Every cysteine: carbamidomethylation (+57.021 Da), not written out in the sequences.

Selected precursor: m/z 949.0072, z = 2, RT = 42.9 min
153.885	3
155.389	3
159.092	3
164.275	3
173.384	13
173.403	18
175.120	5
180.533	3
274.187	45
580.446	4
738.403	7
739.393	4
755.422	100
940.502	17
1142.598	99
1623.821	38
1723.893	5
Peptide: RAWLLDPQAAWISDVR, tentative
Observed mass: 1896.000 Da
Fragment annotation: 755.422 = b6, 1142.598 = y10, 274.187 = y2, 1623.821 = b14, 940.502 = prec-NH3++, 1723.893 = y15-NH3, 175.120 = y1, 159.092 = immonium W

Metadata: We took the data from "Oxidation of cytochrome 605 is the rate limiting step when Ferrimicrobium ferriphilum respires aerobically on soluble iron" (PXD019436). In terms of species, the sample is from Ferrimicrobium acidiphilum DSM 19497. Sample details: run type: fraction series; strain: DSM 19497; material: cells; fraction: basic reverse phase fraction 03. Peptides were produced with trypsin as the protease. The spectra come from Orbitrap Fusion, and fragmentation was by HCD.